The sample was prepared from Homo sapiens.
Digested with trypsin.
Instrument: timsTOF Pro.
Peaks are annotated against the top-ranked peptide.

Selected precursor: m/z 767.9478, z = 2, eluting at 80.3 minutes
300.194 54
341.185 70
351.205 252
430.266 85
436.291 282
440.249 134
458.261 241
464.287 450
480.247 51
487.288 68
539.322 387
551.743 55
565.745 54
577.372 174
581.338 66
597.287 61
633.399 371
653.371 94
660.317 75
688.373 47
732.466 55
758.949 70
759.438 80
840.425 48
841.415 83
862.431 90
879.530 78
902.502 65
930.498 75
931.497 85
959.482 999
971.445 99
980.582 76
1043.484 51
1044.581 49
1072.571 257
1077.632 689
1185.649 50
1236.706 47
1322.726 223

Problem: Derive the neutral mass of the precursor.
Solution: 1533.881 Da, from (m/z − 1.00728) × 2.

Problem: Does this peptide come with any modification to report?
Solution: None to report.

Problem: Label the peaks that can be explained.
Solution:
633.399,y5+
732.466,y6+
879.530,y7+
980.582,y8+
1077.632,y9+
539.322,y9++
1322.726,y12+
300.194,b3+
458.261,b5+
902.502,b9+
581.338,y10-NH3++
440.249,b5-H2O+
430.266,a5+
758.949,precursor-H2O++
759.438,precursor-NH3++

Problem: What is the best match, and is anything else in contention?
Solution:
1. IVSGTPTFVPYLIK	almost certain, 99%